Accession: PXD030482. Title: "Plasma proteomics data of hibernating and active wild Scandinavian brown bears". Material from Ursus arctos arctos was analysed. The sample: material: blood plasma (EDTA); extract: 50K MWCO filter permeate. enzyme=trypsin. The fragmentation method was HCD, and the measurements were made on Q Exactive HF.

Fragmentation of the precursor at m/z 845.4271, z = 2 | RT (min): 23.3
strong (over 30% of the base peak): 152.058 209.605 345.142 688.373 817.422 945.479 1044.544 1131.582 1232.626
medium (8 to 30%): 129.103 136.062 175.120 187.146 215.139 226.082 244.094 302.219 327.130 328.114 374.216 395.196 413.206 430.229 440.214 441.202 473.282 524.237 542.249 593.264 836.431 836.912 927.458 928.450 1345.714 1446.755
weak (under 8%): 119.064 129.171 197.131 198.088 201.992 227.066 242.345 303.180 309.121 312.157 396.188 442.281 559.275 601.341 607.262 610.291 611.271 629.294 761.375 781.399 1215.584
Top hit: QDTLTSVQESQVAQR
Confidence: very strong
Other possibilities: none in contention
Modified residues: none
Error: +4.0 ppm
Intensity explained: 72%
Protein match: Apolipoprotein C-III (APOC3, A0A452S109)
Termini: one end was not made by the enzyme
Fragment matches: {"175.120": "y1", "303.180": "y2", "374.216": "y3", "473.282": "y4", "601.341": "y5", "688.373": "y6", "817.422": "y7", "945.479": "y8", "1044.544": "y9", "1131.582": "y10", "1232.626": "y11", "1345.714": "y12", "1446.755": "y13", "781.399": "y14++", "244.094": "b2", "345.142": "b3", "559.275": "b5", "928.450": "y8-NH3", "226.082": "b2-H2O", "227.066": "b2-NH3", "327.130": "b3-H2O", "328.114": "b3-NH3", "440.214": "b4-H2O", "441.202": "b4-NH3", "542.249": "b5-NH3", "836.912": "parent-NH3++", "187.146": "internal TL-CO", "197.131": "internal TL-H2O", "215.139": "internal TL"}